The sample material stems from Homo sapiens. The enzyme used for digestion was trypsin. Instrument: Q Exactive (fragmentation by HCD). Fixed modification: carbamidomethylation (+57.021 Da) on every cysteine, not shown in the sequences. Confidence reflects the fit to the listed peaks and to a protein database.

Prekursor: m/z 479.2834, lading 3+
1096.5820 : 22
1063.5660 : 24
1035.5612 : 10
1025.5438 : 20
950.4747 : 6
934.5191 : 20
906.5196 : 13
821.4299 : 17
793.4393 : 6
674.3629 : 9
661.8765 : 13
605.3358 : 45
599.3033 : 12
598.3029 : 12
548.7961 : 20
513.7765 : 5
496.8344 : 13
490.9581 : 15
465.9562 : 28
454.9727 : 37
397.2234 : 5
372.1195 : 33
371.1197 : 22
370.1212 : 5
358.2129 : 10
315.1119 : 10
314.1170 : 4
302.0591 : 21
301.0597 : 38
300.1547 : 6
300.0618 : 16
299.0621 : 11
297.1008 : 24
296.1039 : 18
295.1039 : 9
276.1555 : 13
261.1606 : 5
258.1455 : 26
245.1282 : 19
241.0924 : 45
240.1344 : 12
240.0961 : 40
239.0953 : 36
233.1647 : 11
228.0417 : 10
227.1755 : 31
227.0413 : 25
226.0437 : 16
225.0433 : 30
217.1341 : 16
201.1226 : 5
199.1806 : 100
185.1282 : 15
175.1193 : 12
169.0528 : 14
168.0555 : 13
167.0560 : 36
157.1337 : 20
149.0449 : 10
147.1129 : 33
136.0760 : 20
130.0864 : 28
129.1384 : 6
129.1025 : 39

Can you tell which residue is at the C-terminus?
It is lysine (K).

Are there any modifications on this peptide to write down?
Yes, modified as follows: deamidation on N8.

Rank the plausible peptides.
IILAAFRN[Deamidated]FLEK
Confidence in the match: 95%

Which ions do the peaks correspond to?
147.1129: y1; 276.1555: y2; 1025.5438: y8; 1096.5820: y9; 548.7961: y9++; 605.3358: y10++; 661.8765: y11++; 227.1755: b2; 129.1025: y1-H2O; 130.0864: y1-NH3; 258.1455: y2-H2O; 199.1806: a2

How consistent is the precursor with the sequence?
That is an error of +3.4 ppm, since the calculated m/z is 479.2818.